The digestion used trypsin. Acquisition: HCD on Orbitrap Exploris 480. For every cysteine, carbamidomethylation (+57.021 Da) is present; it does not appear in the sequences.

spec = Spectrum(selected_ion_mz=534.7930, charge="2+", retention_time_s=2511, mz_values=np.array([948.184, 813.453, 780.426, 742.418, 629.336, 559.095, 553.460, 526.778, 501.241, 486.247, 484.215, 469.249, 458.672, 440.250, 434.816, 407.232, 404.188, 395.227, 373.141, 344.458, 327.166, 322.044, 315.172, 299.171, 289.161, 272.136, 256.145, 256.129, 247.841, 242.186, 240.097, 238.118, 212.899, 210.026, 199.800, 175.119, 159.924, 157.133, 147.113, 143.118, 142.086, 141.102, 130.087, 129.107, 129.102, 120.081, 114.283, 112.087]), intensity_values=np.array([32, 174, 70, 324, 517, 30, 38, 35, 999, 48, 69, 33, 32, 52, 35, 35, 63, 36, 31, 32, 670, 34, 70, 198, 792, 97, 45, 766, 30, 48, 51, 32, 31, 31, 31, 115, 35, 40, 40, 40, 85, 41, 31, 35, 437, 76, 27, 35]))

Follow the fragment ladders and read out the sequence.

The precursor ion (m/z 534.7930, charge 2+) has a neutral mass of 1067.571 Da.

y ladder as read from the C-terminus, with water plus a proton (19.018) as the base:
y1 175.119: +156.101 = R
y2 289.161: +114.042 = N
y3 404.188: +115.027 = D
y4 501.241: +97.053 = P
y5 629.336: +128.095 = K
y6 742.418: +113.082 = L/I
y7 813.453: +71.035 = A
Last y ion to whole peptide (MH+): 255.13 = unidentified residues

b ions: N-terminus first, starting mass one proton (1.007):
b1 142.086: +141.079 = L/I with the terminal +27.99
b2 256.129: +114.043 = N
b3 327.166: +71.037 = A
b4 440.250: +113.084 = L/I
b? 780.426: +340.176 = unidentified residues
Last b ion to MH+ minus water: 270.14 = a gap that could be N + R

For the matched peptide, (fo)-LNALKPDNR, the calculated mass is 1067.572 Da. The steps do not tell L from I, so the letters chosen there are not shown by the ladders.

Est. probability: 0.90
Peak annotations:
175.119,y1+
289.161,y2+
404.188,y3+
501.241,y4+
629.336,y5+
315.172,y5++
742.418,y6+
813.453,y7+
407.232,y7++
142.086,b1+
256.129,b2+
327.166,b3+
440.250,b4+
780.426,b7+
272.136,y2-NH3+
484.215,y4-NH3+
238.118,b2-H2O+
299.171,a3+
242.186,int LK
112.087,imm(R-NH3)